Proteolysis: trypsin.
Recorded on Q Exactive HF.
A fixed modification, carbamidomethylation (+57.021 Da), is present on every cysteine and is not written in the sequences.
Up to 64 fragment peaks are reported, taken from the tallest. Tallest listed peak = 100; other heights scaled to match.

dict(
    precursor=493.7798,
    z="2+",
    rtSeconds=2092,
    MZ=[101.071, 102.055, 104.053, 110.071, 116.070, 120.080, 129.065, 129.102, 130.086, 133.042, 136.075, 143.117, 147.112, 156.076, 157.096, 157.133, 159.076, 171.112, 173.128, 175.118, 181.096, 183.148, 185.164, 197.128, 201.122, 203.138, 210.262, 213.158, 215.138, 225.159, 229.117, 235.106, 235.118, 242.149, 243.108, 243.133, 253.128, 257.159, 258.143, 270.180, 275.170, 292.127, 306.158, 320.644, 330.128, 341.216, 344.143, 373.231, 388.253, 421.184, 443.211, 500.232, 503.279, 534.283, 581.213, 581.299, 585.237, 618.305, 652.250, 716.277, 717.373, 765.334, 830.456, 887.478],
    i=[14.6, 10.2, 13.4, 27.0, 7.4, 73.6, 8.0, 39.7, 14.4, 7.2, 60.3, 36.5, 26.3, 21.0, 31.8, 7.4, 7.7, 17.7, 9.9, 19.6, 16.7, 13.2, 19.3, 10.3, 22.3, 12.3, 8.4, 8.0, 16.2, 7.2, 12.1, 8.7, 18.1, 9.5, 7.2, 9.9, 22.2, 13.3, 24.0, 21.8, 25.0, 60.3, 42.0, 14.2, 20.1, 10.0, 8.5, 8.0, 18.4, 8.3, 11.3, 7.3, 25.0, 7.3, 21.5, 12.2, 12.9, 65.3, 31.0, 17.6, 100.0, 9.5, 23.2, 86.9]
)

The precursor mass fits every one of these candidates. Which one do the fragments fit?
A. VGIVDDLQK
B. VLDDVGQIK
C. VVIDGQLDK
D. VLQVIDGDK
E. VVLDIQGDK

The answer is A.

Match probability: 99%
Peak identities: imm. Q = 101.07, a2 = 129.10, y1-NH3 = 130.09, y1 = 147.11, b2 = 157.10, y2-H2O = 257.16, y2-NH3 = 258.14, b3 = 270.18, y2 = 275.17, internal VDD = 330.13, internal DDL = 344.14, y3 = 388.25, internal IVDD = 443.21, y4 = 503.28, y5 = 618.31, y6 = 717.37, y7 = 830.46, y8 = 887.48